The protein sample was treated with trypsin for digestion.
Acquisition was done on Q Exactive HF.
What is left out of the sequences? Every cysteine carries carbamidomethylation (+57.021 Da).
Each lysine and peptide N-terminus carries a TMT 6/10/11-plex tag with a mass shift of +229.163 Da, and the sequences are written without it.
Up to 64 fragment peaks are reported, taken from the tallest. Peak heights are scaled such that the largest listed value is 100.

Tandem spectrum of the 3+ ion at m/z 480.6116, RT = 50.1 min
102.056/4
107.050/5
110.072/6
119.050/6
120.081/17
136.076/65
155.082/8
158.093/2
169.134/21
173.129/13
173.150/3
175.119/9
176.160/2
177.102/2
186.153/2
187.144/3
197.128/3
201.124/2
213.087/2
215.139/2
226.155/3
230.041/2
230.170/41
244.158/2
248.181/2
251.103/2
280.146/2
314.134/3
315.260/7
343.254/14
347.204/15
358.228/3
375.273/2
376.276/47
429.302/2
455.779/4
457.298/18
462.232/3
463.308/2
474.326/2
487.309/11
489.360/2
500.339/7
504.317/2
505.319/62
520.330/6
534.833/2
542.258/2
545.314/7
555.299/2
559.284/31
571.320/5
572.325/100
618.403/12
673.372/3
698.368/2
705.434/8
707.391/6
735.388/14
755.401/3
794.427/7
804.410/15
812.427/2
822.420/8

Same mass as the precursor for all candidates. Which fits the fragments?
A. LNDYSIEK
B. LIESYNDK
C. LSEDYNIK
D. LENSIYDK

Option: A; peptide: LNDYSIEK.

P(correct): 0.99
Peak assignments: y1 (376.276) | y2 (505.319) | y3 (618.403) | y4 (705.434) | b1 (343.254) | b2 (457.298) | b3 (572.325) | b4 (735.388) | b5 (822.420) | y2-H2O (487.309) | y2-H2O++ (244.158) | b3-NH3 (555.299) | b5-H2O (804.410) | a1 (315.260) | a2 (429.302) | a4 (707.391) | a5 (794.427) | SI-CO internal (173.129) | SI internal (201.124) | YS internal (251.103) | immonium E (102.056) | immonium Y (136.076) | whole tag (230.170)